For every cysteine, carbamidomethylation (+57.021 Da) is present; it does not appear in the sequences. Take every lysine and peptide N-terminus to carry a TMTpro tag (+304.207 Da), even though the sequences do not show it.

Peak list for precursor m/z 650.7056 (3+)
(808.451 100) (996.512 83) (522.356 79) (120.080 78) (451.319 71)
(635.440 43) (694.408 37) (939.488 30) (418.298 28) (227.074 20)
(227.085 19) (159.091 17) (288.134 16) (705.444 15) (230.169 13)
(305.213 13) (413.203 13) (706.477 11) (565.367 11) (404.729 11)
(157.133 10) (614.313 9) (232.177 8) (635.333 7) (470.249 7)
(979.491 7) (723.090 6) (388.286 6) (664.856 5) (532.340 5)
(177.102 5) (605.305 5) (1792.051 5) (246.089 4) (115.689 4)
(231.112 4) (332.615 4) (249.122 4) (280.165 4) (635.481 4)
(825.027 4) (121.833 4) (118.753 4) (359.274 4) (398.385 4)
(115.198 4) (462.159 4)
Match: LFENMGFTAIAK, probability 99%
Mods: only the fixed ones; Chemical formula: C78[13C]14H146N16[15N]4O23S; Matched intensity: 71%; Bond coverage: 10 of 11; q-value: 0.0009; Residues the ladder does not order: F7-T8
Matched peaks: imm F at 120.080; internal FT-H2O at 231.112; internal NM at 246.089; internal FT at 249.122; whole tag at 305.213; b1 at 418.298; y1 at 451.319; y2 at 522.356; b2 at 565.367; y3 at 635.440; b3 at 694.408; y4 at 706.477; b4 at 808.451; b5 at 939.488; b6-NH3 at 979.491; b6 at 996.512

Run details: The protein sample was treated with trypsin for digestion. Instrument for these spectra: Orbitrap Exploris 480. Fragments with a clear isotope pattern were recalculated as singly charged ions.